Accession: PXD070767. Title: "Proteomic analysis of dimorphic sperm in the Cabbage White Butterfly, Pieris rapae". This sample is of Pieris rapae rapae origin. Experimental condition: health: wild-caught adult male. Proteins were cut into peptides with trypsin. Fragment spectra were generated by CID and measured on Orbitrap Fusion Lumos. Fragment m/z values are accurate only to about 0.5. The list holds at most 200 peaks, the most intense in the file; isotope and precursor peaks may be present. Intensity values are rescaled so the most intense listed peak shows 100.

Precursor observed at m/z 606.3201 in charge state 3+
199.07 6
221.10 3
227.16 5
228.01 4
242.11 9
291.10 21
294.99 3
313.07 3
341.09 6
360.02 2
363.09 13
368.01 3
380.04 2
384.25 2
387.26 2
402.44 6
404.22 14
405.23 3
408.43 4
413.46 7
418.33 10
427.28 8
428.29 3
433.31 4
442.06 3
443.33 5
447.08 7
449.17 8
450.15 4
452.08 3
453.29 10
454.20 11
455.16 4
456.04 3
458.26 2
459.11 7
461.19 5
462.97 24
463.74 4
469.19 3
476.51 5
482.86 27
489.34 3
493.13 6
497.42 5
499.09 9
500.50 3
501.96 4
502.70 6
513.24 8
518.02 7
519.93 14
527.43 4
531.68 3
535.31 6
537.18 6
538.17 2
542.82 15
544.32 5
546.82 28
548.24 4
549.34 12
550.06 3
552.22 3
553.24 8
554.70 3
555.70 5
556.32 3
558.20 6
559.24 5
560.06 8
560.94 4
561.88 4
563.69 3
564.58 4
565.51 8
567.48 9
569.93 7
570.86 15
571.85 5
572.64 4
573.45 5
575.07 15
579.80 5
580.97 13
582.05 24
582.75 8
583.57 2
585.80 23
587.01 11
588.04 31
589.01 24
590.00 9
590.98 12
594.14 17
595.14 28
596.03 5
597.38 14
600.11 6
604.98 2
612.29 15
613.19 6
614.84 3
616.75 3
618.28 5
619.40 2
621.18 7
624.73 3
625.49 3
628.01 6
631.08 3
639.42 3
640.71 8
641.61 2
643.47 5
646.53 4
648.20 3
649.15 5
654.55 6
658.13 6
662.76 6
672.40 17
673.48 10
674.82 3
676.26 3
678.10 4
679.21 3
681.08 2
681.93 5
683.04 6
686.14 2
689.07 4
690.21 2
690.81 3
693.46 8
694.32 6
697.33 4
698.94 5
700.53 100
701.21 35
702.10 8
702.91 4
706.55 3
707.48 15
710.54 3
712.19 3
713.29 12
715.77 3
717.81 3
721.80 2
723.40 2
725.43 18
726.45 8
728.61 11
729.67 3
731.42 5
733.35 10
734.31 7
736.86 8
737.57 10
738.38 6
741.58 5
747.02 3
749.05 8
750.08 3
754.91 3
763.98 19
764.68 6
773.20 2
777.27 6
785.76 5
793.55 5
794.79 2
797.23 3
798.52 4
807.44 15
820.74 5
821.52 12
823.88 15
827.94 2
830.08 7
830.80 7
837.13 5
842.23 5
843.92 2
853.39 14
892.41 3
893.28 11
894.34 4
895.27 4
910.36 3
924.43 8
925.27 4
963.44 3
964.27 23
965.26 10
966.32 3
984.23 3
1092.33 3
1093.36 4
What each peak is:
mz,ion
291.10,y3
404.22,y4
618.28,y6
733.35,y7
893.28,y8
482.86,y9^2
546.82,y10^2
242.11,b2
612.29,b6
725.43,b7
853.39,b8
427.28,b8^2
924.43,b9
462.97,b9^2
542.82,b10^2
707.48,b13^2
763.98,b14^2
807.44,b15^2
418.33,b8-H2O^2
405.23,y4 13C
613.19,b6 13C
619.40,y6 13C
726.45,b7 13C
894.34,y8 13C
925.27,b9 13C
Sequence: KLADAIIQAC(cam)DDVISGK (prob. 0.99)
Mods: carbamidomethylation on C10
From protein: fumarate hydratase (PIBRA_LOCUS1845, A0A9P0X3Y1)
Residues: 103-119
Observed mass: 1815.938 Da